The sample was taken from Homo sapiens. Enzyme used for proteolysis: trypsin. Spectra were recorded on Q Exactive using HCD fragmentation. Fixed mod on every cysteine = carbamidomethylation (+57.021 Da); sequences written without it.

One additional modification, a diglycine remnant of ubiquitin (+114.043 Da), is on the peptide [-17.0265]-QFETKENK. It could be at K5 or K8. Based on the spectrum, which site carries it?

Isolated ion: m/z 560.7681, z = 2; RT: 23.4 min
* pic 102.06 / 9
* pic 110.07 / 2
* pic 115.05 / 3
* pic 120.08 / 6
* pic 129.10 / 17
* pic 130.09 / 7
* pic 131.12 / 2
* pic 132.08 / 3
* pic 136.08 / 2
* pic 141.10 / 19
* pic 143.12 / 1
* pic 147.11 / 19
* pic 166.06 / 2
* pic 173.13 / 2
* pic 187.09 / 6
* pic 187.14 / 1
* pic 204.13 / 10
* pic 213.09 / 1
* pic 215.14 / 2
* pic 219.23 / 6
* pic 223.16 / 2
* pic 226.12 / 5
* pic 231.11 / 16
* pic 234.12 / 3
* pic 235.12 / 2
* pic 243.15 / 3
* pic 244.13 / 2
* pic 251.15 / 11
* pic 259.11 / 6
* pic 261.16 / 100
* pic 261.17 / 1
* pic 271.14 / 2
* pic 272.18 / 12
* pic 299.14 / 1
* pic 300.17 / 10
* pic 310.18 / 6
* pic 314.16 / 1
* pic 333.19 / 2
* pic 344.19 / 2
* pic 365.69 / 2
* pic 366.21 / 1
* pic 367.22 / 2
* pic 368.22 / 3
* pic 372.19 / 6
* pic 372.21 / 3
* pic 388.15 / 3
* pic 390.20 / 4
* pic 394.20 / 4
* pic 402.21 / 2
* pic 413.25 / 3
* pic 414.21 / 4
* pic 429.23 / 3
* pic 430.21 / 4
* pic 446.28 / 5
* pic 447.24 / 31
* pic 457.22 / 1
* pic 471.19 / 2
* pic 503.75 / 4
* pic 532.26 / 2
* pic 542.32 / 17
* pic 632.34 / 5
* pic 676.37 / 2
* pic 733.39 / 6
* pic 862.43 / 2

The modification is on K5: [-17.0265]-QFETK[+114.0429]ENK. The evidence from y1 at 147.11 and y3 at 390.20 fits K5 and not K8.

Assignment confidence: firm, 99%
Peak labels: y1 (147.11), y2 (261.16), y3 (390.20), y4 (632.34), y5 (733.39), y6 (862.43), b2 (259.11), b3 (388.15), y1-H2O (129.10), y1-NH3 (130.09), y2-H2O (243.15), y2-NH3 (244.13), y3-H2O (372.19), b4-H2O (471.19), a2 (231.11), internal TK[+114.0429] (344.19), immonium E (102.06), immonium F (120.08)